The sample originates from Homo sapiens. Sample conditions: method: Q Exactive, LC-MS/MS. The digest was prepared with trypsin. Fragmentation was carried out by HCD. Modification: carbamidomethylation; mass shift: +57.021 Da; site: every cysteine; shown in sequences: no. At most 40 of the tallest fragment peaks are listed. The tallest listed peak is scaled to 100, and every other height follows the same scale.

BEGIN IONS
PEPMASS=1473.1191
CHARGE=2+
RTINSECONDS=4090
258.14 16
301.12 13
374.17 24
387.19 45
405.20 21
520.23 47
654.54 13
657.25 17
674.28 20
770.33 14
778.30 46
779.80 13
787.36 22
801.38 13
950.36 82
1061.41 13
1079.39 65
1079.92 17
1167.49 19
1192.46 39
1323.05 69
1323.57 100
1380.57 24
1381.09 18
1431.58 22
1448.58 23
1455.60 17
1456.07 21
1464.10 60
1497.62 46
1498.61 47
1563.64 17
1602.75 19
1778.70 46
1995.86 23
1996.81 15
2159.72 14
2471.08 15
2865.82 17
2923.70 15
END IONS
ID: GENPFEIQDHSQDQQIEGDEEDEEK (prob. 90%)
Modifications: none; Elemental formula: C120H177N33O54; Calculated monoisotopic mass: 2944.2119 Da; Intensity explained: 70%; Cleavages seen: 11 of 24; Protein's organism: Homo sapiens; Neutral mass: 2944.224 Da; Residues whose order the peaks leave open: G1-N3, P4-E6, Q8-H10, S11-Q12, Q14-I16, G18-D19, E23-K25
Annotated peaks: 258.14 y2-18; 301.12 b3; 374.17 internal PFE; 387.19 y3-18; 405.20 y3; 520.23 y4; 657.25 b6-17; 674.28 b6; 770.33 b7-17; 778.30 y6; 787.36 b7; 950.36 y8; 1061.41 y9-18; 1079.39 y9; 1079.92 y18^2+; 1167.49 b10; 1323.05 y22^2+; 1431.58 y12-17; 1448.58 y12; 1464.10 prec-18^2+; 1497.62 b13; 1498.61 b13 M+1; 1563.64 y13; 1778.70 y15; 1995.86 b17